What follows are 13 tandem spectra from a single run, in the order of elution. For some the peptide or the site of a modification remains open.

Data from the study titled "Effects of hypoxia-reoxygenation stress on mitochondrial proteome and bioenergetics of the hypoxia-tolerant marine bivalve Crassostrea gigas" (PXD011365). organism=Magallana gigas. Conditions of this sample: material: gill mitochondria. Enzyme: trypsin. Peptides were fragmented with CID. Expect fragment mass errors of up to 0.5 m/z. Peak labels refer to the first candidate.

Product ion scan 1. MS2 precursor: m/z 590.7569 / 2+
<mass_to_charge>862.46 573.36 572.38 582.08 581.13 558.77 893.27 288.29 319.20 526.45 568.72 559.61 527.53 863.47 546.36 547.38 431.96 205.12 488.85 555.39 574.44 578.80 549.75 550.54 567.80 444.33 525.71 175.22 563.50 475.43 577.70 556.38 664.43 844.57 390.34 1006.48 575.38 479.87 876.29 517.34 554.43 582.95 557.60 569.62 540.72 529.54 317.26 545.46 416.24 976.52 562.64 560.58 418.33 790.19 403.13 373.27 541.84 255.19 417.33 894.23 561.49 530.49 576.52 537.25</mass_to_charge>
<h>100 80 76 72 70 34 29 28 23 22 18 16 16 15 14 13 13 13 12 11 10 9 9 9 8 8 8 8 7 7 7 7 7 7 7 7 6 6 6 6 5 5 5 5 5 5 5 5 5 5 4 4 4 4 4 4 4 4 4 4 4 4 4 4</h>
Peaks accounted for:
- y7, 862.46
- prec-H2O^2, 582.08
- b8, 893.27
- y2, 288.29
- b3, 319.20
- y7 iso1, 863.47
- y7^2, 431.96
- b2, 205.12
- y8^2, 488.85
- y1, 175.22
- y5, 664.43
- b9, 1006.48
- b8-NH3, 876.29
- b4, 416.24
- y8, 976.52
- b8 iso1, 894.23
Putative IDs:
1. M[Oxidation]GNPTNM[Oxidation]DIR (confidence 0.99)
Modified residues: oxidation on M1 and oxidation on M7; Error: -1.7 ppm; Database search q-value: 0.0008

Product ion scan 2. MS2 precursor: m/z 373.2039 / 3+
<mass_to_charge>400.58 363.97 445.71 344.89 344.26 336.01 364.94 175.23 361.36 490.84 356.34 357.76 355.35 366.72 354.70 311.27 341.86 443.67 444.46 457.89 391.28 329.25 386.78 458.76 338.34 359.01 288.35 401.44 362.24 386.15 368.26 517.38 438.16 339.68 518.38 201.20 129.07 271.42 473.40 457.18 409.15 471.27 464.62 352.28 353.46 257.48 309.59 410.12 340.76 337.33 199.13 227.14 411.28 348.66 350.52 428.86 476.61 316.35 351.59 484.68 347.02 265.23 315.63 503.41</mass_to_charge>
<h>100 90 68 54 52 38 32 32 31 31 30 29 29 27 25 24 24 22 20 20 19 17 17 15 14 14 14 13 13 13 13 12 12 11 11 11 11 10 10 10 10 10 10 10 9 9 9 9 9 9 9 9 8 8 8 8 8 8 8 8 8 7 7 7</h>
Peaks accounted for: nothing assigned
Putative IDs: unassigned

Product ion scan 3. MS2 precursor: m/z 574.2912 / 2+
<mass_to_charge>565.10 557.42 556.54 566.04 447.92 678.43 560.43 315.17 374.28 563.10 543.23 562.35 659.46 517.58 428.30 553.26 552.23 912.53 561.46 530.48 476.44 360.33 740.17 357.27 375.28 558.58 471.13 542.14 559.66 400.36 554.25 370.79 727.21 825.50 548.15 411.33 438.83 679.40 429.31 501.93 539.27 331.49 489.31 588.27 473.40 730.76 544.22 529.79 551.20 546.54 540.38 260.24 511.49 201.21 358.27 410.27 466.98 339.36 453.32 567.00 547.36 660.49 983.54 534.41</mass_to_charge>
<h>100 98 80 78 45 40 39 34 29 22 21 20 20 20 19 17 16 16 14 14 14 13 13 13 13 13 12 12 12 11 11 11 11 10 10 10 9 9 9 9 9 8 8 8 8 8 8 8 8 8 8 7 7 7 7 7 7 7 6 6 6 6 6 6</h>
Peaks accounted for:
- prec-H2O^2, 565.10
- y5, 560.43
- y6, 659.46
- y5 iso1, 561.46
- y3, 360.33
- b4-H2O or y8-H2O^2, 400.36
- b5, 489.31
- b6, 588.27
- y4, 473.40
- y6 iso1, 660.49
Putative IDs:
1. DTNSAVSLGQR (confidence 0.99)
Modified residues: none; Error: +4.3 ppm; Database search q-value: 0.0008

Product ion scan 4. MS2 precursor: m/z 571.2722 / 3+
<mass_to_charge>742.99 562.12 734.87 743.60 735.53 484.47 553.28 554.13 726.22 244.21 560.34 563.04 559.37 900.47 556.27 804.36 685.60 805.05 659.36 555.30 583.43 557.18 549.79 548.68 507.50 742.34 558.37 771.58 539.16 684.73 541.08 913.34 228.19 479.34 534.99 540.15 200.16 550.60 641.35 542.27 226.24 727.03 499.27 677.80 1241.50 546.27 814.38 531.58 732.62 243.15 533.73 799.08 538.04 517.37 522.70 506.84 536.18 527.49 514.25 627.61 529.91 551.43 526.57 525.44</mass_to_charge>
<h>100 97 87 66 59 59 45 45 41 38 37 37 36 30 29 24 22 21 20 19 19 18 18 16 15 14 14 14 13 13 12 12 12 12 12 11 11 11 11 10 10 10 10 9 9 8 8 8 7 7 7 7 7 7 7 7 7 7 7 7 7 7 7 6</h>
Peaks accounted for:
- y13^2, 742.99
- b13^2, 734.87
- y2, 244.21
- b10^2, 559.37
- b5, 556.27
- y12^2, 685.60
- y6, 742.34
- b5-NH3, 539.16
- b2, 228.19
- a2, 200.16
- y2-H2O, 226.24
- b12^2, 677.80
Putative IDs:
1. NLDNVVEGEM[Oxidation]HVDPK (confidence 0.99)
Modified residues: oxidation on M10; Error: +3.8 ppm; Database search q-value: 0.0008

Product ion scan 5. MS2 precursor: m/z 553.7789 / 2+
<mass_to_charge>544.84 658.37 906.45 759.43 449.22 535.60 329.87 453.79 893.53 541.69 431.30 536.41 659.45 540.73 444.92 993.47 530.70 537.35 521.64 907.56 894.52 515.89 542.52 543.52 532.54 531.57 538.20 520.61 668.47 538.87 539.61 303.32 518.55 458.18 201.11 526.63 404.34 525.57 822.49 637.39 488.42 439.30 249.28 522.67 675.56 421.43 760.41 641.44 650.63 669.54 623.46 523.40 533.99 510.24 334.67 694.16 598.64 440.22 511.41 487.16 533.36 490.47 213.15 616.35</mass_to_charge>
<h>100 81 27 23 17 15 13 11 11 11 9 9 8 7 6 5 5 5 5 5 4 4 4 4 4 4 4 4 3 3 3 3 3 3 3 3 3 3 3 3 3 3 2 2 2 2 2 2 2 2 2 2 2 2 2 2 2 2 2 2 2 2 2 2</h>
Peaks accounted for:
- prec-H2O^2, 544.84
- y6, 658.37
- y8, 906.45
- y7, 759.43
- b4, 449.22
- y6^2, 329.87
- y8^2, 453.79
- b4-H2O, 431.30
- y6 iso1, 659.45
- y9, 993.47
- y8 iso1, 907.56
- y3, 303.32
- b2, 201.11
- y7 iso1, 760.41
Putative IDs:
1. ISFTPEEAGR (confidence 0.99)
Modified residues: none; Error: +2.6 ppm; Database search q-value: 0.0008

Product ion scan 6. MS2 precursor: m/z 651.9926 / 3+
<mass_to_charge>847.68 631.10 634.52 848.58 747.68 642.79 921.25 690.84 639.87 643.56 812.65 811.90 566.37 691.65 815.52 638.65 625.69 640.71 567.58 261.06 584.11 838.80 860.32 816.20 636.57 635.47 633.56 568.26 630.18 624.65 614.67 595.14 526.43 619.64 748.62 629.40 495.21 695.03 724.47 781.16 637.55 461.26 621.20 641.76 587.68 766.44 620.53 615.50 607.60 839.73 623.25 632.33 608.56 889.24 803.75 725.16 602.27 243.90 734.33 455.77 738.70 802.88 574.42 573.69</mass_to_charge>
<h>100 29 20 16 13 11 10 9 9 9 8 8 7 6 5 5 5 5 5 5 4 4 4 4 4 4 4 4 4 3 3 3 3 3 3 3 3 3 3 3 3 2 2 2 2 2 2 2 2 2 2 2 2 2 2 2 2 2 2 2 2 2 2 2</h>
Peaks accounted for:
- y15^2, 847.68
- y11^2, 634.52
- y13^2, 747.68
- y16^2, 921.25
- y12^2, 690.84
- y14^2, 811.90
- y5, 566.37
- b2, 261.06
- y9^2, 526.43
- y4, 495.21
- b12^2, 695.03
- b4, 461.26
- y7, 766.44
Putative IDs:
1. LM[Oxidation]AELLTDRESIASNM[Oxidation]K (confidence 0.99)
Modified residues: oxidation on M2 and oxidation on M16; Error: +0.6 ppm; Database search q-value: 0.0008

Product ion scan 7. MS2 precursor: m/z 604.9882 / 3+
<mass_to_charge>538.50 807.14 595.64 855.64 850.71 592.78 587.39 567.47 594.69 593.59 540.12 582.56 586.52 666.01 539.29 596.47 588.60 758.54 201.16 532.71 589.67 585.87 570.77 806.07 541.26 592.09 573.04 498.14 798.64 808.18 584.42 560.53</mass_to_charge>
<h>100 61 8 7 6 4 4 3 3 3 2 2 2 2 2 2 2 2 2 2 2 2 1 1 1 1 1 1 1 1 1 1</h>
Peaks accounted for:
- y15^3, 538.50
- y15^2, 807.14
- y16^2, 850.71
- y16^3, 567.47
- b6, 540.12
- y12^2, 666.01
Putative IDs:
1. ISPNAGEESVANIDKLR (confidence 0.90)
Modified residues: none; Error: +2.8 ppm; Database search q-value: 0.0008

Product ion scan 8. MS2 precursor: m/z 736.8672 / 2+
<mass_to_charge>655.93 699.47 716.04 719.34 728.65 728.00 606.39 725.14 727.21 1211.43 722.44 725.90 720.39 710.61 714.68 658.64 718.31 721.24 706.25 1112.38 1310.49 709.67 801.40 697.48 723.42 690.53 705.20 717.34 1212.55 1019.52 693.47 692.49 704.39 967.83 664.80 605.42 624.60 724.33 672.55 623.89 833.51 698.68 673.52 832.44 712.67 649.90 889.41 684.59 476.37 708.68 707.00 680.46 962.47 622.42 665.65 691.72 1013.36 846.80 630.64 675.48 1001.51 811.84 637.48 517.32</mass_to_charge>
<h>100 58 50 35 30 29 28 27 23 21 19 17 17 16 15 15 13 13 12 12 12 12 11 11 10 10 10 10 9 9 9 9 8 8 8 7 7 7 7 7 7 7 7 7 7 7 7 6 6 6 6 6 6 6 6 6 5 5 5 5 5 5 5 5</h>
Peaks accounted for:
- prec-NH3^2, 728.65
- prec-H2O^2, 728.00
- b12, 1211.43
- b11, 1112.38
- b13, 1310.49
- b12 iso1, 1212.55
- b10, 1013.36
Putative IDs:
1. VADDGVENNVVVVSG (confidence 0.90)
Modified residues: none; Error: +3.0 ppm; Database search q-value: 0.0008

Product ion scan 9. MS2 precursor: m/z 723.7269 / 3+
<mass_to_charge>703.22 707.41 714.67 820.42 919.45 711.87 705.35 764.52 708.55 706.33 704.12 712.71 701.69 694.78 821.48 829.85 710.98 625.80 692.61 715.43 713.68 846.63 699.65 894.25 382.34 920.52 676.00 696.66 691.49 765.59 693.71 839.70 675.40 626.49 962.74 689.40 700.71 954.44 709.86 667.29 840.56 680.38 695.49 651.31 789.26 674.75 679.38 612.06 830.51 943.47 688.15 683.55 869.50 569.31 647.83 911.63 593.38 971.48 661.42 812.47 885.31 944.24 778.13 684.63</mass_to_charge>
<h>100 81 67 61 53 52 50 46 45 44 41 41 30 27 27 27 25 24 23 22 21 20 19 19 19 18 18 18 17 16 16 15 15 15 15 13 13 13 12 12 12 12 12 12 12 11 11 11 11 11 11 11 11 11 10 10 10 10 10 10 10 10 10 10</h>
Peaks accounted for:
- y12^2, 703.22
- y6, 707.41
- y7, 820.42
- y8, 919.45
- b8, 764.52
- y6 iso1, 708.55
- y7 iso1, 821.48
- y15^2, 829.85
- b12^2, 625.80
- b16^2, 846.63
- y16^2, 894.25
- y8 iso1, 920.52
- b8 iso1, 765.59
- b13^2, 675.40
- b18^2, 954.44
- b15^2, 789.26
- y17^2, 943.47
- b11^2, 569.31
- y5, 593.38
Putative IDs:
1. IGLVKPGVPM[Oxidation]EIVLNDESSR (confidence 0.99)
Modified residues: oxidation on M10; Error: +3.6 ppm; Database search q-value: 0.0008

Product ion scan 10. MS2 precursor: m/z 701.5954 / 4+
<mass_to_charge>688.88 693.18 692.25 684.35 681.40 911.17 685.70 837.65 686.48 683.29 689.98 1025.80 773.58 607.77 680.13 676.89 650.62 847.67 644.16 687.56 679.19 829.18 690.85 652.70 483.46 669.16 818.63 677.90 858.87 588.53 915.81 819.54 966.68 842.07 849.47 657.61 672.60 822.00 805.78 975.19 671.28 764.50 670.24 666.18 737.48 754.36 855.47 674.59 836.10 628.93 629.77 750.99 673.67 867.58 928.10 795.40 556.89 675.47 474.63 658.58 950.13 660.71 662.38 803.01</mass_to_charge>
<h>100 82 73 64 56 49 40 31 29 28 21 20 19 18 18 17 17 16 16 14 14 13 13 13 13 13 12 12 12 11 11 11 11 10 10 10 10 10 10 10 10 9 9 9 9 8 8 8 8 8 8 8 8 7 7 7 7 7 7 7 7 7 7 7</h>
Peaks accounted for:
- y17^3, 684.35
- y15^2, 911.17
- y14^2, 837.65
- y17^2, 1025.80
- y13^2, 773.58
- y16^2, 975.19
- b6, 754.36
- b7, 855.47
- b12^2, 750.99
- b15-H2O^2, 928.10
- y20^3, 803.01
Putative IDs:
1. QLRDLQTQM[Oxidation]QELQEDLDAEKEAR (confidence 0.90)
Modified residues: oxidation on M9; Error: +2.5 ppm; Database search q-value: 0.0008; Organism: Magallana gigas

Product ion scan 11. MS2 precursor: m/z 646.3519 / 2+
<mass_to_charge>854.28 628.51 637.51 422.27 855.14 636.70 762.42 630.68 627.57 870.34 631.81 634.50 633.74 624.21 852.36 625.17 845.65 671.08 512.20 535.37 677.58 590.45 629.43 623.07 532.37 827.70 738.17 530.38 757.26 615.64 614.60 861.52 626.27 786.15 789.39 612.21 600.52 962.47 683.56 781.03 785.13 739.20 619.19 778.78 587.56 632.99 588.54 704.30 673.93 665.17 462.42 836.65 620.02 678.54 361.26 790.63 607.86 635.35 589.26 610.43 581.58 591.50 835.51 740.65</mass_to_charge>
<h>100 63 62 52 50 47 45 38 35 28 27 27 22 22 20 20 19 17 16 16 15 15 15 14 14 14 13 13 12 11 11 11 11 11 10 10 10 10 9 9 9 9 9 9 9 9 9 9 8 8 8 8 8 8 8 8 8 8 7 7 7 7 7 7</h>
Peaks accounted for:
- prec-H2O^2, 637.51
- y3, 422.27
- y6, 762.42
- b8, 870.34
- b5-H2O, 512.20
- y4, 535.37
- y9^2, 532.37
- b5, 530.38
- b7, 757.26
- y7, 861.52
- y8, 962.47
Putative IDs:
1. DLTTVNLLM[Oxidation]QK (confidence 0.99)
Modified residues: oxidation on M9; Error: +3.0 ppm; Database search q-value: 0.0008

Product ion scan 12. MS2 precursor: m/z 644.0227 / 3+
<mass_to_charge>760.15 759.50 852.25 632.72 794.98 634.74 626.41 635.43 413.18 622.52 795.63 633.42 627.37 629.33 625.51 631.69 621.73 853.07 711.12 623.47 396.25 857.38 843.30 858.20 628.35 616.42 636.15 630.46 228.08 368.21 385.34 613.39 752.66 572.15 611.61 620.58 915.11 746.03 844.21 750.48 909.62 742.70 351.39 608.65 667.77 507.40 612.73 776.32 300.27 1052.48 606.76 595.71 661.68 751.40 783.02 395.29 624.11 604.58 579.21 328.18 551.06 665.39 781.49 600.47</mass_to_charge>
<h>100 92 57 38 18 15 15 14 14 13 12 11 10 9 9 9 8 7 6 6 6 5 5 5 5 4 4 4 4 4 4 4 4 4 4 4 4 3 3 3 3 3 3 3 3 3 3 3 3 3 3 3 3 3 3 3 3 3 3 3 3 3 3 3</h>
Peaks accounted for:
- y15^2, 759.50
- y17^2, 852.25
- y16^2, 794.98
- a7, 626.41
- b4, 413.18
- b13^2, 622.52
- y14^2, 711.12
- b2, 228.08
Putative IDs:
1. LNNAPGSNFVSAAKELGLK (confidence 0.90)
Modified residues: none; Error: +7.4 ppm; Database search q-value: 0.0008; Organism: Magallana gigas

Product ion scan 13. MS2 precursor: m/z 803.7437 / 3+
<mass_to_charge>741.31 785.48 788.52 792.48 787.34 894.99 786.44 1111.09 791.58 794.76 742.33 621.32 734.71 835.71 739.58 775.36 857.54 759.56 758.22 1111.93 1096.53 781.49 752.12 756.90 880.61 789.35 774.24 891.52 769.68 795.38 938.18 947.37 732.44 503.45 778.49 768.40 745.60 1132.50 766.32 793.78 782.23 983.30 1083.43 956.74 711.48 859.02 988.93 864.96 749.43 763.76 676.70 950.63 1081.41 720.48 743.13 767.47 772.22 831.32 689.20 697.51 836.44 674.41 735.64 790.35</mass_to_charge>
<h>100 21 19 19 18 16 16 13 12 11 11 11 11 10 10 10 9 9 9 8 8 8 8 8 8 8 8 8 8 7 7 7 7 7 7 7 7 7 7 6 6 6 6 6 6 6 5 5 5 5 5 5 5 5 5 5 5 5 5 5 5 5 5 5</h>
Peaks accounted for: nothing assigned
Putative IDs: unassigned